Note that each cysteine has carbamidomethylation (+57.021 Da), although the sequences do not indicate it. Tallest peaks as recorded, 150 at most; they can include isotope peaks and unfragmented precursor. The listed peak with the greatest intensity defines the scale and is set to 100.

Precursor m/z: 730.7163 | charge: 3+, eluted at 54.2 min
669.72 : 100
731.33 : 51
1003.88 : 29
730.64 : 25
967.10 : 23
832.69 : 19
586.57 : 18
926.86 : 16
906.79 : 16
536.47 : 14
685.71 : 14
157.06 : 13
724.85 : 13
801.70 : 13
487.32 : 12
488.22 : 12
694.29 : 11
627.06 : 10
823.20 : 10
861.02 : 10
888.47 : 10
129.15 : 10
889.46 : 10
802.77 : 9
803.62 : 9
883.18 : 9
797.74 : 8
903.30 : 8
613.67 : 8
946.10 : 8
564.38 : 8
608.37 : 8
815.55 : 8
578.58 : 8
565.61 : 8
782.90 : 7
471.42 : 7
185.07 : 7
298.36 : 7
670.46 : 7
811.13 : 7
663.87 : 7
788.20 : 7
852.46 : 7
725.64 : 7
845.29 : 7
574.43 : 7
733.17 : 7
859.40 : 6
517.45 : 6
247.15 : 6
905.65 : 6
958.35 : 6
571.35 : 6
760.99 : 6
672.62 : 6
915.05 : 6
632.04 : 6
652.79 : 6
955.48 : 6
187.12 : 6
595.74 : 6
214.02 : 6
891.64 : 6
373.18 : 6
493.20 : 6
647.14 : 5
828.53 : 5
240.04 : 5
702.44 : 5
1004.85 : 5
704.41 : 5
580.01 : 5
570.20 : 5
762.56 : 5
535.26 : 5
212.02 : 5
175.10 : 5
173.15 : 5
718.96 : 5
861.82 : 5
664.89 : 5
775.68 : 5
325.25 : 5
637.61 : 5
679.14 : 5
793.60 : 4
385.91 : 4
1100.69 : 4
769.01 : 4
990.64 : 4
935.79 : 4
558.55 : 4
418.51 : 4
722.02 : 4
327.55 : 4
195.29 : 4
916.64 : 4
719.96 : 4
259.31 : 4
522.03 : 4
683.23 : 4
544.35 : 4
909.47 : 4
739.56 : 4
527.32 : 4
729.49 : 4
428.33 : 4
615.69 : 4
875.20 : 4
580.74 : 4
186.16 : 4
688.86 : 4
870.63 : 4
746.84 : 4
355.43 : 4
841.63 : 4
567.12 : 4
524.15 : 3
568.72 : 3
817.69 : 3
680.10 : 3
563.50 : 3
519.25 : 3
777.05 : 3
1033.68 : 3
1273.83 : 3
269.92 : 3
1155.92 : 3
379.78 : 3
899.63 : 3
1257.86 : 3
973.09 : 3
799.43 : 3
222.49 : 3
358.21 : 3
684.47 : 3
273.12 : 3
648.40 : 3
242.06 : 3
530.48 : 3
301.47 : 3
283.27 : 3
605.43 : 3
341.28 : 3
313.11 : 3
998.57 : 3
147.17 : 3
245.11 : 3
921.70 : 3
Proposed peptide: AIPGSTAQAMDNKGYVVAAAVR
Assignment confidence: 99%
Alternatives: none close
PTMs: none
Theoretical neutral mass: 2189.1263 Da
Precursor error: +0.4 ppm
Bond coverage: 9 of 21
Residues the ladder does not order: A1-I2, P3-G4, A7-N12, G14-Y15, A18-R22
Ion assignments: 487.32 (y5), 586.57 (y6), 685.71 (y7), 905.65 (y9), 1033.68 (y10), 832.69 (y16(2+)), 883.18 (y17(2+)), 926.86 (y18(2+)), 1003.88 (y20(2+)), 669.72 (y20(3+))

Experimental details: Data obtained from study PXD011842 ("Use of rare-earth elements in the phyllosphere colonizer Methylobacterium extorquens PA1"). The material is from Methylorubrum extorquens PA1. Recorded for this sample: strain: PA1; material: bacterial cells. The peptides result from digestion with trypsin. Instrument: Orbitrap Fusion (fragmentation by HCD). Fragment tolerance: 0.5 m/z.